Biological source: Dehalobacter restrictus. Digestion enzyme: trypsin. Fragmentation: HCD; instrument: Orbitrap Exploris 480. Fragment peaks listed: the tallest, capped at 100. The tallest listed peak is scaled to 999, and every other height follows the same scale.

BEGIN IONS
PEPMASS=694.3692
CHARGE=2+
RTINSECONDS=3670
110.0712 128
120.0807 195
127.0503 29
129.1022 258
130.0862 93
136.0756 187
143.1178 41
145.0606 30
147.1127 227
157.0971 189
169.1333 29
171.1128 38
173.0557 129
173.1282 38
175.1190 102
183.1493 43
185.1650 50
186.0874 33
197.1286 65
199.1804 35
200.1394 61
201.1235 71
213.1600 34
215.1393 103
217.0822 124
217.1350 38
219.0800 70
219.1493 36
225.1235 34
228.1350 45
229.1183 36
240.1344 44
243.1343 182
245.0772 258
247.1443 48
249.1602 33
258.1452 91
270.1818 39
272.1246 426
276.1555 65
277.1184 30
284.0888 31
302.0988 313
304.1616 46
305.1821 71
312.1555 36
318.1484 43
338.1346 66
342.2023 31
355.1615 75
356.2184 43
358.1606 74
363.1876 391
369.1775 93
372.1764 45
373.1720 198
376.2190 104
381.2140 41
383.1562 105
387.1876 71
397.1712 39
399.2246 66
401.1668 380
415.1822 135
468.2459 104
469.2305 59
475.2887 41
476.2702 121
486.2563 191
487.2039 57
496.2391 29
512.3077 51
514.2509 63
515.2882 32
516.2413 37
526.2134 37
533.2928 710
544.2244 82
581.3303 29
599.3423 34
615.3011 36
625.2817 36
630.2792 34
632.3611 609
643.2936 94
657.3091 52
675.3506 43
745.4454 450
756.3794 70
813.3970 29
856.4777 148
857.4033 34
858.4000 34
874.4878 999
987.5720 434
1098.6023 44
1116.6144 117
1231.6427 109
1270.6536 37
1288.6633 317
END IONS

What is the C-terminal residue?
Lysine, i.e. K.

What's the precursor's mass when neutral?
With 1.00728 as the proton mass, (m/z − 1.00728) × 2 = 1386.724 Da.

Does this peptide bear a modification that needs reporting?
None.

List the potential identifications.
  VGDEIEIVGLSEK (0.99)

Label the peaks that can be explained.
a2 129.1022 | y1-NH3 130.0862 | int GL-CO 143.1178 | int GD-CO 145.0606 | y1 147.1127 | b2 157.0971 | int GL 171.1128 | int GD 173.0557 | int LS-CO 173.1282 | int IV-CO 185.1650 | int LS 201.1235 | int IV 213.1600 | int EI-CO 215.1393 | int SE 217.0822 | int EI-H2O 225.1235 | int EI 243.1343 | int DE 245.0772 | y2-H2O 258.1452 | int IVG 270.1818 | b3 272.1246 | y2 276.1555 | int GDE-H2O 284.0888 | int GDE 302.0988 | int EIV 342.2023 | int IEI 356.2184 | int DEI 358.1606 | y3 363.1876 | int EIE 372.1764 | a4 373.1720 | b4-H2O 383.1562 | int GLSE 387.1876 | int EIVG 399.2246 | b4 401.1668 | int GDEI 415.1822 | y4 476.2702 | a5 486.2563 | int DEIE 487.2039 | b5-H2O 496.2391 | b5 514.2509 | y5 533.2928 | a6 615.3011 | b6-H2O 625.2817 | y6 632.3611 | b6 643.2936 | y7 745.4454 | b7 756.3794 | y8-H2O 856.4777 | y8 874.4878 | y9 987.5720 | y10-H2O 1098.6023 | y10 1116.6144 | y11 1231.6427 | y12-H2O 1270.6536 | y12 1288.6633